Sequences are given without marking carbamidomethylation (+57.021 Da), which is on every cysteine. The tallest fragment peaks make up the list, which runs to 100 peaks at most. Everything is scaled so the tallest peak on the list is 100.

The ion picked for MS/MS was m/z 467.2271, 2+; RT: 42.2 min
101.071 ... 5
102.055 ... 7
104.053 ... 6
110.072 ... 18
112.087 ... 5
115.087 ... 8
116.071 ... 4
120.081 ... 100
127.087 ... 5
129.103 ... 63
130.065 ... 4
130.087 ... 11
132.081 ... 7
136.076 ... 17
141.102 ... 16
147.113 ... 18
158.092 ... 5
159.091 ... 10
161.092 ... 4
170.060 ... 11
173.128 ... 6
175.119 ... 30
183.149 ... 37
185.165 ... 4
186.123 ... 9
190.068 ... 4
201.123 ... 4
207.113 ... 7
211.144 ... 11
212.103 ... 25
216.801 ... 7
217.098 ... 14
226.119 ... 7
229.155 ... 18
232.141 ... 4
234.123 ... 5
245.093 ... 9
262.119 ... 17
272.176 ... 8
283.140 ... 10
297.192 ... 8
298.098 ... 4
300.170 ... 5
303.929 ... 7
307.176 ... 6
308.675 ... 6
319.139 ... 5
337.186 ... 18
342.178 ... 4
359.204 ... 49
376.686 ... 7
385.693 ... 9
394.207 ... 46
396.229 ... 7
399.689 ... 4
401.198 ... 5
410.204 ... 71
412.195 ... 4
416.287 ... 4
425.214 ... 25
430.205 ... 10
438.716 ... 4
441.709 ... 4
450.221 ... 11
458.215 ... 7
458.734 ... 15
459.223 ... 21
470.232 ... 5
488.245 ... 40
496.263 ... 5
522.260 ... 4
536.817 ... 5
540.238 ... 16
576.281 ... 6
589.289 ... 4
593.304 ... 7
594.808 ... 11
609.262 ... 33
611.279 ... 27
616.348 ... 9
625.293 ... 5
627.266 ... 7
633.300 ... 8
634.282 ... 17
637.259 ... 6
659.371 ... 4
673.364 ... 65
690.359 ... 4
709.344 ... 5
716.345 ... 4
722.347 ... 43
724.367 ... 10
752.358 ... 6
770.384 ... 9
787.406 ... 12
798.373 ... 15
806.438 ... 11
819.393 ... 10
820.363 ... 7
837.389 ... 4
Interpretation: GGPLS[-18.0106]DSYR
Certainty: 0.85
Runners-up: none close
Calculated mass: 932.4352 Da
Precursor error: +4.8 ppm
Intensity explained: 28%
Backbone bonds with an ion: 7 of 8
Order not fixed by the main ion series: S7-Y8
Assigned peaks: 410.204 [y7^2] | 394.207 [b5] | 722.347 [y6] | 609.262 [y5] | 175.119 [y1] | 425.214 [y3] | 212.103 [b3] | 337.186 [int GPLS[-18.0106]] | 136.076 [imm(Y)] | 540.238 [y4] | 819.393 [y7] | 430.205 [y8-NH3^2] | 458.215 [prec-H2O^2] | 307.176 [b4-H2O] | 401.198 [y7-H2O^2] | 112.087 [imm(R-NH3)] | 158.092 [y1-NH3] | 438.716 [y8^2]

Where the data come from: The sample was obtained from Mus musculus. Recorded for this sample: genotype: wild type; health: healthy. The proteins had been digested by trypsin. MS/MS on Q Exactive HF-X, fragmentation by HCD.